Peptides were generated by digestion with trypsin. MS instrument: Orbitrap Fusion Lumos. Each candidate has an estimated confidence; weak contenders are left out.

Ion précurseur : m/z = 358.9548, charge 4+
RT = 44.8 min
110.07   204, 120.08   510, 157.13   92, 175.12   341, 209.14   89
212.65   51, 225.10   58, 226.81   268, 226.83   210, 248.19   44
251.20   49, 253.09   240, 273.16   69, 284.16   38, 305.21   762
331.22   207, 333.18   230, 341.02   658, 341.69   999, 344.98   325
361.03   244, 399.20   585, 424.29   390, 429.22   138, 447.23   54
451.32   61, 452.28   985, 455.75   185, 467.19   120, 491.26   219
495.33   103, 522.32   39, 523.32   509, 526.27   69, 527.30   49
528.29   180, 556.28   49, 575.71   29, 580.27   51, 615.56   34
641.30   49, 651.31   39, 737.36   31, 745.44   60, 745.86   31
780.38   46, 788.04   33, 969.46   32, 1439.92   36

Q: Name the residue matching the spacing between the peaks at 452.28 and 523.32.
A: Observed 71.04, residue mass 71.04, matched to alanine (A).

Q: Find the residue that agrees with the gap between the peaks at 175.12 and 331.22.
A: Taking the difference yields 156.10, in agreement with arginine (R), residue mass 156.10.

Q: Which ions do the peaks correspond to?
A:
341.69 → y5^2
452.28 → b1
305.21 → cleaved tag
399.20 → y6^2
120.08 → immonium F
523.32 → b2
424.29 → a1
175.12 → y1
253.09 → DH internal
333.18 → y5-NH3^2
491.26 → y8^2
331.22 → y2
110.07 → immonium H
455.75 → y7^2
528.29 → y4-NH3
429.22 → y3-NH3
467.19 → DHVD internal
495.33 → a2
273.16 → y4^2
225.10 → DH-CO internal
447.23 → y7-NH3^2
527.30 → y4-H2O
780.38 → y6-NH3

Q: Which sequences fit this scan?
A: [TMTpro]-FAIDHVDRR
Assignment confidence: secure
Other possibilities: nothing close